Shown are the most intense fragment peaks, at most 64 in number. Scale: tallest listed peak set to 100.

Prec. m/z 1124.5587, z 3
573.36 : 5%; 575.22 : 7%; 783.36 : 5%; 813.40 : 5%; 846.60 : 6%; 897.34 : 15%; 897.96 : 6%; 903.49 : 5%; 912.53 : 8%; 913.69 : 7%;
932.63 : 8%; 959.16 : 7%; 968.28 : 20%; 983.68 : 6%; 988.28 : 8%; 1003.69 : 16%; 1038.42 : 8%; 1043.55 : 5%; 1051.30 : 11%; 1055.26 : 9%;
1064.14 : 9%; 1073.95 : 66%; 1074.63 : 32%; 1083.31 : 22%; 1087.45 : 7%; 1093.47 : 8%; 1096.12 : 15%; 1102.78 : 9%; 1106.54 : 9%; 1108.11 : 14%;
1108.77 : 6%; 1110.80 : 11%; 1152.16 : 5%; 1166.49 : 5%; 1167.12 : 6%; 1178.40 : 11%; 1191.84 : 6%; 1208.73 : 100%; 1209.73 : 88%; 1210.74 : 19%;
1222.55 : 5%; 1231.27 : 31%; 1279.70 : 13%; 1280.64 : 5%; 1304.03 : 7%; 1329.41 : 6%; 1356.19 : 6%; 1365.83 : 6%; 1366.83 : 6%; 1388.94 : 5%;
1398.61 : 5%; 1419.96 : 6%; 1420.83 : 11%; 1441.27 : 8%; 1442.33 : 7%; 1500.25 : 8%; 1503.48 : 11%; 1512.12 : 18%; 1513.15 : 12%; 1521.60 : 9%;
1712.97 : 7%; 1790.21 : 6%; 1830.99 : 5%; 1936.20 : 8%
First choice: LAM[+15.9949]PSSGN[+0.9840]GDAAYLAGEAVAAASAPAGAPATAGIGAVR (very low, 35%)
Neutral mass: 3370.654 Da
Interpreted peaks: 897.34 (b19++) | 912.53 (y10) | 932.63 (b20++) | 959.16 (b21-H2O++) | 968.28 (b21++ or y23++) | 983.68 (y11) | 1003.69 (b22++) | 1038.42 (b23-H2O++ or b23-NH3++) | 1073.95 (b24-H2O++) | 1093.47 (y13-H2O) | 1166.49 (b26++) | 1208.73 (y14) | 1209.73 (y14 isotope) | 1279.70 (y15) | 1280.64 (y15 isotope) | 1356.19 (b31-H2O++) | 1366.83 (y16) | 1512.12 (y35-H2O++ or y35-NH3++) | 1936.20 (y23)

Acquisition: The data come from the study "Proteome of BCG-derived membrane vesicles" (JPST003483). Species: Mycobacterium tuberculosis variant bovis BCG. The sample: strain: BCG; material: membrane vesicles; extract: SDS-PAGE in-gel tryptic digest. Digested with trypsin. The peptides were measured on LTQ Orbitrap Velos Pro. Fragment tolerance: 0.5 m/z.